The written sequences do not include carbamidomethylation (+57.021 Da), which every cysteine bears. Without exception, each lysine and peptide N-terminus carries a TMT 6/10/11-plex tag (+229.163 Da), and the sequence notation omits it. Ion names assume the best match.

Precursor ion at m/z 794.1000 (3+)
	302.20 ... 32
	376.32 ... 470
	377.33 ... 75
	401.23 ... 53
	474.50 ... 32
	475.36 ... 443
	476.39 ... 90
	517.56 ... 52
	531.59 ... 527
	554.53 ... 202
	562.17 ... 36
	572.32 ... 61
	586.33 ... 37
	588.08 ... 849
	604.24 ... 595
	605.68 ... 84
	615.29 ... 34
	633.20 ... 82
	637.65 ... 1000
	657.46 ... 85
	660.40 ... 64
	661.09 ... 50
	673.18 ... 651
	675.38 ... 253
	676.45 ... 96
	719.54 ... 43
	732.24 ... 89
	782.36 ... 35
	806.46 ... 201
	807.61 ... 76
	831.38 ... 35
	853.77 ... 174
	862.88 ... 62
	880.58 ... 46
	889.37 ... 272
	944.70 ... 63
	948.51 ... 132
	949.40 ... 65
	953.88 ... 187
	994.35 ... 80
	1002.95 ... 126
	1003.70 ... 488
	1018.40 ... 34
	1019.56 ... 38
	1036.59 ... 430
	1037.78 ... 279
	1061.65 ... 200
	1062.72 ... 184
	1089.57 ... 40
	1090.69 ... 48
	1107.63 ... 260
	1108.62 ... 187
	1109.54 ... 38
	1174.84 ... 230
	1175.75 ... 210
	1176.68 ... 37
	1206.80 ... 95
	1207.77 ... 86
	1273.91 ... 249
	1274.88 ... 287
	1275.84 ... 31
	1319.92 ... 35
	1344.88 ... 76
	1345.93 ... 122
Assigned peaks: y1 at 376.32 | y2 at 475.36 | y4 at 675.38 | y5 at 806.46 | y7 at 1036.59 | y8 at 1107.63 | y9 at 1206.80 | y10^2 at 660.40 | y13^2 at 831.38 | b4 at 572.32 | b5 at 719.54 | b7 at 948.51 | b8 at 1061.65 | b8^2 at 531.59 | b9 at 1174.84 | b9^2 at 588.08 | b10 at 1273.91 | b10^2 at 637.65 | b11 at 1344.88 | b11^2 at 673.18 | b14^2 at 853.77 | b15^2 at 889.37 | b16^2 at 953.88 | b17^2 at 1002.95 | y3-H2O at 586.33 | y4-H2O at 657.46 | y7-NH3 at 1019.56 | y8-H2O at 1089.57 | b16-H2O^2 at 944.70 | y8^2 or b4-H2O at 554.53 | y9^2 or y3 at 604.24 | y1 13C at 377.33 | y2 13C at 476.39 | y4 13C at 676.45 | y5 13C at 807.61 | b7 13C at 949.40 | y7 13C at 1037.78 | y8 13C at 1108.62 | b9 13C at 1175.75 | y9 13C at 1207.77
Candidates, best first:
1) AGTIFDNIIVAN(deam)DMAEVK | 0.95
Theoretical neutral mass: 2379.2761 Da; Protein match: Calnexin 1 (PAPYR_8154, A0ABQ8UFE8); Residues the ladder does not order: A1-I4, D6-N7, N12-D13

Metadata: Species sampled: Paratrimastix pyriformis. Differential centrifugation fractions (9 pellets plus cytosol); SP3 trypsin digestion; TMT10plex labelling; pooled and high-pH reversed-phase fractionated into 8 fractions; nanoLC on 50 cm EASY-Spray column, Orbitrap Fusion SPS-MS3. The sample: material: cells; tmt channels: differential centrifugation subcellular fractions (LOPIT). Protease used: trypsin. The spectra come from Orbitrap Fusion, and fragmentation was by CID. Fragments were measured at unit resolution, so match them within 0.5 m/z.